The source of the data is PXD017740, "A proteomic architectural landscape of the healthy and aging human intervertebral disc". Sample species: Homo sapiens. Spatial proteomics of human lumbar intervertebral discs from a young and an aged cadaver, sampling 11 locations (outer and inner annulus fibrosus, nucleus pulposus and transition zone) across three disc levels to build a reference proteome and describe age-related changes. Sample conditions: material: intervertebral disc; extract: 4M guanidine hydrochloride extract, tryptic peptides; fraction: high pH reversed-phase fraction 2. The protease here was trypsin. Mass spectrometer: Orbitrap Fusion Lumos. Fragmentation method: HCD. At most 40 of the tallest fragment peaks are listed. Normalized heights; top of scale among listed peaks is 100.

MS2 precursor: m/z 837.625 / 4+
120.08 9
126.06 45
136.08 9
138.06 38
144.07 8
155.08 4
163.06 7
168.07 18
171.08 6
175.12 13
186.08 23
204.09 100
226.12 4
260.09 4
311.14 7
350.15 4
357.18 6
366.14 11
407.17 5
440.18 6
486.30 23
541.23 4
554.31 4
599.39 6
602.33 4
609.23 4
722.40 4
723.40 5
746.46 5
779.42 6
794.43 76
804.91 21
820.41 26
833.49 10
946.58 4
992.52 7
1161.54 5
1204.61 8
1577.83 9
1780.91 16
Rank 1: MIENGSLSFLPTLR plus an N-glycan near 1769 Da; its composition is open, taking the precursor as the M+1 isotope peak
Probability correct: 90%
Annotated peaks:
| m/z | ion |
|---|---|
| 175.12 | y1 +R |
| 486.30 | y4 +PTL |
| 599.39 | y5 +L |
| 746.46 | y6 +F |
| 833.49 | y7 +S |
| 946.58 | y8 +L |
| 138.06 | HexNAc fragment oxonium |
| 144.07 | HexNAc fragment oxonium |
| 168.07 | HexNAc-2H2O oxonium |
| 186.08 | HexNAc-H2O oxonium |
| 204.09 | HexNAc oxonium |
| 366.14 | HexHexNAc oxonium |
| 1577.83 | Y0 |
| 1780.91 | Y1 |
| 357.18 | internal IEN |
| 120.08 | Imm-F |